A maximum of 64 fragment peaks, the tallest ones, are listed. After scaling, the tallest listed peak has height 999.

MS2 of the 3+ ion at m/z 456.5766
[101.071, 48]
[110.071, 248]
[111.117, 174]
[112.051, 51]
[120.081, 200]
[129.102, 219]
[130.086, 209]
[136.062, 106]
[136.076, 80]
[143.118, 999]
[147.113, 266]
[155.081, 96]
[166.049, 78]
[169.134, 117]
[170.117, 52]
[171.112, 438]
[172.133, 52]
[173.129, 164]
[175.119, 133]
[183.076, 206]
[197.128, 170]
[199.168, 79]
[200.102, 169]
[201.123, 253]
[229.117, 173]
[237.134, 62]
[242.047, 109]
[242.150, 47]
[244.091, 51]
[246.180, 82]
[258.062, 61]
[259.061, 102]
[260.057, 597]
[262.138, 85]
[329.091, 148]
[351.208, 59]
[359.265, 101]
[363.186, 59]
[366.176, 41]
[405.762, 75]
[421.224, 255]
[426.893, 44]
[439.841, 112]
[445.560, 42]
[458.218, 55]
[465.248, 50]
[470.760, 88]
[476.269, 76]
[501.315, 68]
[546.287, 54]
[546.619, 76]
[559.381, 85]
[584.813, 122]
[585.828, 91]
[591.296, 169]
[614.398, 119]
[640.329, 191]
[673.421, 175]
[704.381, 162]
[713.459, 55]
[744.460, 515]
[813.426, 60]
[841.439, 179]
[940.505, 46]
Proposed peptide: AQDIVHIDLTDK - almost certain
Modifications: none; Monoisotopic mass: 1366.7092 Da; Precursor mass error: -0.9 ppm; Intensity explained: 31%; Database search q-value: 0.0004; Protein: Ribosomal silencing factor RsfS (rsfS, A0A0H3CCI2); Precursor neutral mass: 1366.708 Da; Order not shown by the fragments: A1-Q2, D3-I4
Identified fragments:
- 147.113: y1
- 262.138: y2
- 363.186: y3
- 476.269: y4
- 591.296: y5
- 704.381: y6
- 841.439: y7
- 421.224: y7 2+
- 940.505: y8
- 470.760: y8 2+
- 584.813: y10 2+
- 200.102: b2
- 129.102: y1-H2O
- 130.086: y1-NH3
- 640.329: y11-NH3 2+
- 183.076: b2-NH3
- 366.176: int. HID
- 465.248: int. DIVH
- 101.071: imm. Q
- 110.071: imm. H

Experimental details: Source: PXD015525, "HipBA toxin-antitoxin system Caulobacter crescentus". Organism of origin: Caulobacter vibrioides NA1000. For digestion, trypsin was used. Setup: Q Exactive, HCD.